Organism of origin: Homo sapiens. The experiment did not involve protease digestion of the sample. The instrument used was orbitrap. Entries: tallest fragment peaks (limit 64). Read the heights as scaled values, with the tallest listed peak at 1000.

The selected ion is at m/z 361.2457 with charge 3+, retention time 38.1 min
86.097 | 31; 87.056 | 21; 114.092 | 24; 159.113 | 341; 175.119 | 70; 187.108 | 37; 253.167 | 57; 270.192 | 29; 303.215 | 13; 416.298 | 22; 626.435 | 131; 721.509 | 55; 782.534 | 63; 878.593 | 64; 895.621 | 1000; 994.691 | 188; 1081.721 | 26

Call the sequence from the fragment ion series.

Precursor (3+) at m/z 361.2457: neutral mass 1080.715 Da.

y series read C-terminus first; origin at water plus a proton (19.018):
y1 175.119: +156.101 = R
y2 303.215: +128.096 = K
y3 416.298: +113.083 = L/I
y5 626.435: +210.137 = a gap consistent with L/I + P
y6 782.534: +156.099 = R
y7 895.621: +113.087 = L/I
y8 994.691: +99.070 = V
How far from the last y ion to MH+? 87.03 = S

From these steps alone: SVLR[210.137]LKR. I and L are not distinguished.

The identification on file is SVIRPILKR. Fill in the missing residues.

210.137 Da is PI, whose residues add up to 210.137.
Whole peptide: calculated 1080.713 Da, measured 1080.715.

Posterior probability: 0.99
Peak annotations:
m/z 86.097: imm(L/I)
m/z 159.113: a2+
m/z 175.119: y1+
m/z 187.108: b2+
m/z 270.192: internal IR
m/z 303.215: y2+
m/z 416.298: y3+
m/z 626.435: y5+
m/z 782.534: y6+
m/z 878.593: y7-NH3+
m/z 895.621: y7+
m/z 994.691: y8+
m/z 1081.721: prec+